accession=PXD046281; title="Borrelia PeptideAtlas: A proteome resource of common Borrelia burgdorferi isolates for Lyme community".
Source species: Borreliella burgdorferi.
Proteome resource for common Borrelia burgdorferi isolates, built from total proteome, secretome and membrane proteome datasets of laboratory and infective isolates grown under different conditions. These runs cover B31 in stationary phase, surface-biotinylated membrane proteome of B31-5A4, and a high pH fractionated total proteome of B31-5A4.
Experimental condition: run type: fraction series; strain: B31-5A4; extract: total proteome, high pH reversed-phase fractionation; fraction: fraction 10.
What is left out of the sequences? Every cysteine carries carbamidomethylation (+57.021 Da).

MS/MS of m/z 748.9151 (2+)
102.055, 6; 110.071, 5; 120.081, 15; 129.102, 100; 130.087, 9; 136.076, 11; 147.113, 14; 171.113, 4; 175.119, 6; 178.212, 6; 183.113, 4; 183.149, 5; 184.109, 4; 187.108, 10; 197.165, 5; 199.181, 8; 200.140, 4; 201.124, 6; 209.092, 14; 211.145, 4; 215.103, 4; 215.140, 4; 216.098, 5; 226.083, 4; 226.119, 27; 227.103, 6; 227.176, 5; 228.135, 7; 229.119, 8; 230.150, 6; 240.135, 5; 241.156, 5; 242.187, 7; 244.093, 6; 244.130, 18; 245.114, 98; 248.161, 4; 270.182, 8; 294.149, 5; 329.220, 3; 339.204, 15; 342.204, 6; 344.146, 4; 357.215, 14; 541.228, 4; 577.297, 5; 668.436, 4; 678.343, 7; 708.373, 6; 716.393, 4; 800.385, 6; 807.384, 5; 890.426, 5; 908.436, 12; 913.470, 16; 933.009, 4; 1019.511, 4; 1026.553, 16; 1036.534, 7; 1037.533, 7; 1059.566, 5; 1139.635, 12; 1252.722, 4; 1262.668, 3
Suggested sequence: not identified
Neutral mass: 1495.816 Da